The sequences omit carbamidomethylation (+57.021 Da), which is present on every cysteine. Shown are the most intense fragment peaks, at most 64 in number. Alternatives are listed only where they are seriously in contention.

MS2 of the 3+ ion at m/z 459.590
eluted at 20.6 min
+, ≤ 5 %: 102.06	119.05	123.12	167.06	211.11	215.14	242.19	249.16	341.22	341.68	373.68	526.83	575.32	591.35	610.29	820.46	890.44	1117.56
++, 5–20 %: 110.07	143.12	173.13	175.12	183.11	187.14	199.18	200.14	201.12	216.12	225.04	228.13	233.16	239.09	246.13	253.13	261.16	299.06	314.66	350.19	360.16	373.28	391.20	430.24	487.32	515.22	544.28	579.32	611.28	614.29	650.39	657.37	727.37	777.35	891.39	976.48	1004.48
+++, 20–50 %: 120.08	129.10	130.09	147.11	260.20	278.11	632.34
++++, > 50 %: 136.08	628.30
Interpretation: LNREDVYNILK
Conf.: very high, 99%
PTMs: none; Bonds covered: 8 of 10; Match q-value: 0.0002; Order taken from the database: R3-D5
Peak labels: imm. E = 102.06, y1-H2O+ = 129.10, y1-NH3+ = 130.09, imm. Y = 136.08, y1+ = 147.11, y3++ = 187.14, a2+ = 200.14, b2-NH3+ = 211.11, b2+ = 228.13, y2-H2O+ = 242.19, y2+ = 260.20, int YN = 278.11, b5++ = 314.66, int NIL = 341.22, y3+ = 373.28, int YNI = 391.20, y4+ = 487.32, int NRED = 515.22, y9++ = 575.32, b5-H2O+ = 610.29, b5-NH3+ = 611.28, b5+ = 628.30, y10++ = 632.34, y5+ = 650.39, b6+ = 727.37, b7+ = 890.44, a8+ = 976.48, b8+ = 1004.48, b9+ = 1117.56

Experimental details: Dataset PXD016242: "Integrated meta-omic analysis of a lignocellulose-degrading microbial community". Sample conditions: organism: SEM1b microbial consortium (Ruminiclostridium thermocellum, Coprothermobacter proteolyticus, Methanothermobacter thermautotrophicus and others); material: cells from culture; medium: spruce cellulose medium; time: 13 h. Digest: trypsin. MS instrument: Q Exactive | fragmentation: HCD.